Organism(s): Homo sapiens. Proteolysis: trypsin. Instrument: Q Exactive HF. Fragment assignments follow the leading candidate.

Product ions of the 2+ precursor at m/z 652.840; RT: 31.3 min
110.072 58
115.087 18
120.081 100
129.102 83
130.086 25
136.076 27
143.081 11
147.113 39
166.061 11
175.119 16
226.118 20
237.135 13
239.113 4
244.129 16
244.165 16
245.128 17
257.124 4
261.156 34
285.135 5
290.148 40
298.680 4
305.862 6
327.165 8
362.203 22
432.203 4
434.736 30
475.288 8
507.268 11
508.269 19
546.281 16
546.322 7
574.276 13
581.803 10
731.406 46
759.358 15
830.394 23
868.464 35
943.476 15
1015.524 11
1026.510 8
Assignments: 120.081 F immonium, 129.102 y1-H2O, 110.072 H immonium, 731.406 y7, 290.148 b3, 147.113 y1, 868.464 y8, 261.156 y2, 434.736 y8++, 130.086 y1-NH3, 830.394 b8, 362.203 y3, 508.269 y9++, 115.087 a2, 244.129 y2-NH3, 546.281 a5, 943.476 b9, 759.358 b7, 574.276 b5, 143.081 b2, 1015.524 y9, 581.803 y10++, 475.288 y4, 1026.510 b10-H2O, 546.322 y5, 285.135 int(FH), 257.124 int(GQA), 432.203 int(FFH)
Candidate peptides:
1) AAFFHGQALTNK, probability 0.99
Mods: none; Chemical formula: C60H89N17O16; Theoretical neutral mass: 1303.6673 Da; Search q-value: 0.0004; Taxon: Homo sapiens; Termini: one end was not made by the enzyme